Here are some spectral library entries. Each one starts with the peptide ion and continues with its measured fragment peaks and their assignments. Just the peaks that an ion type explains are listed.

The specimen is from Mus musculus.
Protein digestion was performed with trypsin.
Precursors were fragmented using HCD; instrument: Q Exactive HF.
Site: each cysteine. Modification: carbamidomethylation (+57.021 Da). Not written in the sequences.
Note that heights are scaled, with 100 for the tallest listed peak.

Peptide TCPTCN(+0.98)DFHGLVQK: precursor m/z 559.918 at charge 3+
* [147.113, 100] [y1]
* [234.091, 37] [a2]
* [258.145, 36] [y2-NH3]
* [262.086, 75] [b2]
* [341.129, 19] [b3-H2O]
* [374.240, 18] [y3]
* [544.348, 40] [y5]
* [609.784, 22] [y10^2+]
* [660.307, 28] [y11^2+]
* [681.403, 17] [y6]
* [708.833, 58] [y12^2+]
* [828.473, 22] [y7]
* [943.501, 20] [y8]
* [1058.526, 38] [y9]
* [1218.557, 24] [y10]
* [1319.609, 16] [y11]
Confidence: 0.99